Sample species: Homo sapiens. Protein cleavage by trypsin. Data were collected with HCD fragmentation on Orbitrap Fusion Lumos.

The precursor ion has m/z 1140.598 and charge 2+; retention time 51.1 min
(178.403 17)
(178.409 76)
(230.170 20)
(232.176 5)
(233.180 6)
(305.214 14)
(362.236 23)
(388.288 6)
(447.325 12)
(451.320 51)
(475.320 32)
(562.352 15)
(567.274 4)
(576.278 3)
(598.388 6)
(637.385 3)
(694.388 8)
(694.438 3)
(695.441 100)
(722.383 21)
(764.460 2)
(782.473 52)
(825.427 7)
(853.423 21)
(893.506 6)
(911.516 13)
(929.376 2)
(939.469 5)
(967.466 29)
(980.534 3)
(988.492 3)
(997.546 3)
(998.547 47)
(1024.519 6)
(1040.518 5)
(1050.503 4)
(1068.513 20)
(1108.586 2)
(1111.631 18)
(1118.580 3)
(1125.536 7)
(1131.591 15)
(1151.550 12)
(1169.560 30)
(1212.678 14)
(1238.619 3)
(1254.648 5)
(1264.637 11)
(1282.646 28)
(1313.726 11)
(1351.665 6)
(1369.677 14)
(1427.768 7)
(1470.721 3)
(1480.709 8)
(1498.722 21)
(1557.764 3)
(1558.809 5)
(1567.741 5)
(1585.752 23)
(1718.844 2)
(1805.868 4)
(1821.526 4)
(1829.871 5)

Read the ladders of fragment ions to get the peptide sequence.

At charge 2+, a precursor m/z of 1140.598 gives a neutral mass of 2279.181 Da.

y series read C-terminus first; origin at water plus a proton (19.018):
y1 451.320: +432.302 = K(+304.21)
y2 598.388: +147.068 = F
y3 695.441: +97.053 = P
y4 782.473: +87.032 = S
y5 911.516: +129.043 = E
y6 998.547: +87.031 = S
y7 1111.631: +113.084 = L/I
y8 1212.678: +101.047 = T
y9 1313.726: +101.048 = T
y10 1427.768: +114.042 = N
y11 1558.809: +131.041 = M
y12 1718.844: +160.035 = C(+57.02)
y13 1805.868: +87.024 = S
From the final y ion to the full peptide (MH+): 474.32 = maybe A + V, or G + L/I, after taking off the terminal +304.21; order not shown

b ions, from the N-terminus, starting at a proton (1.007):
b1 362.236: +361.229 = G with the terminal +304.21
b2 475.320: +113.084 = L/I
b3 562.352: +87.032 = S
b4 722.383: +160.031 = C(+57.02)
b5 853.423: +131.040 = M
b6 967.466: +114.043 = N
b7 1068.513: +101.047 = T
b8 1169.560: +101.047 = T
b9 1282.646: +113.086 = L/I
b10 1369.677: +87.031 = S
b11 1498.722: +129.045 = E
b12 1585.752: +87.030 = S
b14 1829.871: +244.119 = maybe F + P, or L/I + M; order not shown
Taking water and the last b ion from MH+ leaves 432.31 = K(+304.21)

Spectrum assigned to [TMTpro]-GISC[Carbamidomethyl]MNTTLSESPFK[TMTpro] (calc. 2279.179 Da). Caveat: nothing in these steps tells L from I.

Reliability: 99%
Fragment matches:
ion	m/z
y3	695.441
y4	782.473
y1	451.320
y6	998.547
b2	475.320
b8	1169.560
b6	967.466
b9	1282.646
b1	362.236
b12	1585.752
b11	1498.722
b4	722.383
b5	853.423
b7	1068.513
y7	1111.631
b3	562.352
precursor-18^2+	1131.591
b10	1369.677
y8	1212.678
intact tag	305.214
y5	911.516
a2	447.325
b8-18	1151.550
b9-18	1264.637
y9	1313.726
b11-18	1480.709
a4	694.388
y10	1427.768
a5	825.427
y2	598.388
y5-18	893.506
b10-18	1351.665
a9	1254.648
y11	1558.809
a6	939.469
a7	1040.518
b12-18	1567.741
b14	1829.871
b7-18	1050.503
y13	1805.868
a11	1470.721
a12	1557.764
y6-18	980.534
y4-18	764.460
y12	1718.844